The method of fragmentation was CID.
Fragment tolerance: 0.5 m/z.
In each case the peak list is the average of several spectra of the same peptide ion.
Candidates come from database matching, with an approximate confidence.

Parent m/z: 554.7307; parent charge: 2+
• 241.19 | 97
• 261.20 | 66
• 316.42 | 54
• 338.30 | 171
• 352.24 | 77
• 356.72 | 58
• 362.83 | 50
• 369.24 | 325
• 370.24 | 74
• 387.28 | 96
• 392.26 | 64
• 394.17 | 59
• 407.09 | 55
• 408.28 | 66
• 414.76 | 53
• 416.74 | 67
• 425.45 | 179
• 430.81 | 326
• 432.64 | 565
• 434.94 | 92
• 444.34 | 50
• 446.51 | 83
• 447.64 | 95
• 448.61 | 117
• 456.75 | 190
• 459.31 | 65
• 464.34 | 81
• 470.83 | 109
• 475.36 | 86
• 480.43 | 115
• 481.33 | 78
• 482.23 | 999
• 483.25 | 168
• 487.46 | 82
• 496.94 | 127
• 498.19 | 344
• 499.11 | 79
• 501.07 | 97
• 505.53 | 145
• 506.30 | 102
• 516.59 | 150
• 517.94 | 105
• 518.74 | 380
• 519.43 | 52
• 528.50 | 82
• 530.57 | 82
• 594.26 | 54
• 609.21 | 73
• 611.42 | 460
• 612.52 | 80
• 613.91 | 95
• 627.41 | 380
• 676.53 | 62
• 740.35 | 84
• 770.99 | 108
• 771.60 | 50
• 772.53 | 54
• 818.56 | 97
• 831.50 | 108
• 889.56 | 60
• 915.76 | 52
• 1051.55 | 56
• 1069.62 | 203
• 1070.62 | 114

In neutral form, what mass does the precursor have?
1107.447 Da. Working: subtract the proton mass 1.00728 from the m/z, then multiply by 2.

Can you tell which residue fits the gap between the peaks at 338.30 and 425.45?
The gap is 87.15, which matches serine (S), residue mass 87.03.

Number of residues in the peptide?
It contains 9 residues.

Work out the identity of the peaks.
[(338.30, "y2 +YR"), (425.45, "y3 +S"), (482.23, "y4 +G"), (611.42, "y5 +E"), (740.35, "y6 +E"), (434.94, "y7++ +Q"), (241.19, "b2 +E(-18.01)E"), (369.24, "b3 +Q"), (498.19, "b4 +E"), (627.41, "b5 +E"), (408.28, "y3-NH3"), (464.34, "y4-H2O"), (594.26, "y5-NH3"), (352.24, "b3-NH3"), (609.21, "b5-H2O"), (370.24, "b3 13C"), (483.25, "y4 13C"), (499.11, "b4 13C"), (612.52, "y5 13C")]

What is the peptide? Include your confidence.
E(-18.01)EQEEGSYR (confidence 99%)

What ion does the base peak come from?
The peak at m/z 482.23 is y4: the last 4 residues (GSYR), charge 1+.

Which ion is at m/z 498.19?
The peak at m/z 498.19 comes from b4, that is, the first 4 residues (EEQE), charge 1+.